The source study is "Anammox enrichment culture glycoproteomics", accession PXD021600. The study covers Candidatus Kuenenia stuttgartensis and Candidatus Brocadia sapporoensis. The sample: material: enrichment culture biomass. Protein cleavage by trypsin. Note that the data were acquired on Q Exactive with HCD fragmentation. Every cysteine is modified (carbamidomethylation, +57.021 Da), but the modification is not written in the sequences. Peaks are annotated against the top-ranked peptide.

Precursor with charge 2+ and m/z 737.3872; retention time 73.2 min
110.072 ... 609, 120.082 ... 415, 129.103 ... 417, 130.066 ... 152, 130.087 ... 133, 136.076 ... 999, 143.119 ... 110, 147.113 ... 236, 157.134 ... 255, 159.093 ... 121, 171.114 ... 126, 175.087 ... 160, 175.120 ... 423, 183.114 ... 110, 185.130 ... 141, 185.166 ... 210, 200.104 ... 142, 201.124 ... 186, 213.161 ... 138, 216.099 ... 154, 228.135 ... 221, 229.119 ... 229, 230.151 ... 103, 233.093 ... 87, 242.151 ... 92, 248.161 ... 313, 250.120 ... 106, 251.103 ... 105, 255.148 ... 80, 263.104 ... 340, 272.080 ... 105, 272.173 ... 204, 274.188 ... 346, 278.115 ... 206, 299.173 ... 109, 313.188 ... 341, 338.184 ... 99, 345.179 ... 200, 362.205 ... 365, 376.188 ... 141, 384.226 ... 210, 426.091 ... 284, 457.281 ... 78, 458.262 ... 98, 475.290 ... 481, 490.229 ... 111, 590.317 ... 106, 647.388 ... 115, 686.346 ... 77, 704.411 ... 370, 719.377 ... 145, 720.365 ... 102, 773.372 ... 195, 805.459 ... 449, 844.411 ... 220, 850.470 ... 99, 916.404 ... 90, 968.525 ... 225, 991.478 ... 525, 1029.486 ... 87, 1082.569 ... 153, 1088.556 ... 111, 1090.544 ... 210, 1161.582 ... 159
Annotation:
ion	m/z
y(1)	175.120
y(2)	272.173
y(5)	686.346
y(6)	773.372
y(7)	844.411
y(8)	991.478
y(9)	1090.544
y(10)	1161.582
b(2)	185.130
b(3)	313.188
b(4)	384.226
b(10)	1088.556
y(2)-NH3	255.148
a(2)	157.134
internal QAV	299.173
Imm-F	120.082
Imm-W	159.093
Leading candidate: AIQAVFASWNNPR (99%)
PTMs: none
Bond coverage: 10 of 12
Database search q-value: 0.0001
From protein: Pyruvate, phosphate dikinase (ppsA, Q1Q177)
Residues: 211-223
Observed mass: 1472.760 Da
Order not shown by the fragments: A1-I2, W9-N10